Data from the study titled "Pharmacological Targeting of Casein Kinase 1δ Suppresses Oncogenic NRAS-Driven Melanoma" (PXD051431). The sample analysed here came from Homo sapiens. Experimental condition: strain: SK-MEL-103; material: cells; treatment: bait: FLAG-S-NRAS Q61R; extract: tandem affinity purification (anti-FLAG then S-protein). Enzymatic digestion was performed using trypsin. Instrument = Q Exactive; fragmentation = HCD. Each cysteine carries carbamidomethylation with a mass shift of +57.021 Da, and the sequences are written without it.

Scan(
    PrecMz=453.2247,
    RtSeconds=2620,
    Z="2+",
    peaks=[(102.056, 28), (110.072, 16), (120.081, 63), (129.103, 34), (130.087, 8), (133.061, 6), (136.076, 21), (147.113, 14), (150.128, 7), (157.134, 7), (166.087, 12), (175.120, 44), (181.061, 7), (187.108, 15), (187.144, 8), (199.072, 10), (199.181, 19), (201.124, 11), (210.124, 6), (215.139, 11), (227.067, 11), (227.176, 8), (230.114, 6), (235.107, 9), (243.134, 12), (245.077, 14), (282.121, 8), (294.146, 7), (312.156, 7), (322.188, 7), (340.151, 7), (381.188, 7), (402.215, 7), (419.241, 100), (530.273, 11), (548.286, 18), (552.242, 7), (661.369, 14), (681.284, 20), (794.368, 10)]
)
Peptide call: EDLEPFR
Match confidence: 99%
Next best: none in contention
Modified residues: none
Matched intensity: 55%
Protein match: Calnexin (CANX, P27824)
Position in protein: 409-415
Taxon: Homo sapiens
Measured neutral mass: 904.435 Da
Termini: one end was not made by the enzyme
Order not fixed by the main ion series: E1-D2
Interpreted peaks: 102.056 = a1 | 120.081 = imm F | 175.120 = y1 | 215.139 = int LE-28 | 227.067 = b2-18 | 243.134 = int LE | 245.077 = b2 | 322.188 = y2 | 340.151 = b3-18 | 402.215 = y3-17 | 419.241 = y3 | 530.273 = y4-18 | 548.286 = y4 | 661.369 = y5